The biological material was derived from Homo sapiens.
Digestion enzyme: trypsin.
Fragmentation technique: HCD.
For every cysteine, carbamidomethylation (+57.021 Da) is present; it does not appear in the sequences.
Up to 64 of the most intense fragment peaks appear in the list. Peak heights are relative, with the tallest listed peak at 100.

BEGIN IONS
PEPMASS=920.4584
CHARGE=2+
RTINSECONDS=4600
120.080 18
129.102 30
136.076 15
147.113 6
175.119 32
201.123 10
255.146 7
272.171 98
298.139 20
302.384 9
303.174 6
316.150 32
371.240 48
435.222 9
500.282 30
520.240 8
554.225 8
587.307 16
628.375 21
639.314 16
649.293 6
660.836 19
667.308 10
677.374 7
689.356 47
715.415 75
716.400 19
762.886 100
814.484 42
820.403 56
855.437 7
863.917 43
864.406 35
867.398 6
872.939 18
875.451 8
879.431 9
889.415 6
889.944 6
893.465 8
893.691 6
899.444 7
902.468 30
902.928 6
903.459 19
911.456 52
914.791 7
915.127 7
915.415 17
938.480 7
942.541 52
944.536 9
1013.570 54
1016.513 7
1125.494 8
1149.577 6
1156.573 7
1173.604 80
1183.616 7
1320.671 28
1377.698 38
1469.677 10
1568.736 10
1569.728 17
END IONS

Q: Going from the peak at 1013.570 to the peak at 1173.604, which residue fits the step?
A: With a residue mass of 160.031, cysteine (C) with carbamidomethylation matches the gap of 160.034.

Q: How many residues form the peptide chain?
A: Its length is 16 residues.

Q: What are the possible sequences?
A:
- LSDFGFCAQVSKEVPR 0.99

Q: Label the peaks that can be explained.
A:
imm. F 120.080
y(1) 175.119
b(2) 201.123
y(2)-NH3 255.146
y(2) 272.171
b(3)-H2O 298.139
b(3) 316.150
y(3) 371.240
y(4) 500.282
b(5) 520.240
y(10) 2+ 587.307
y(5) 628.375
a(6) 639.314
b(6)-H2O 649.293
y(11) 2+ 660.836
b(6) 667.308
y(12) 2+ 689.356
y(6) 715.415
y(13) 2+ 762.886
y(7) 814.484
y(14) 2+ 820.403
y(15) 2+ 863.917
precursor-H2O 2+ 911.456
y(8) 942.541
y(9) 1013.570
b(10) 1125.494
y(10)-NH3 1156.573
y(10) 1173.604
y(11) 1320.671
y(12) 1377.698
b(13) 1469.677
b(14) 1568.736
b(14) isotope 1569.728

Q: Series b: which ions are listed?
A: b2, b3, b5, b6, b10, b13 and b14.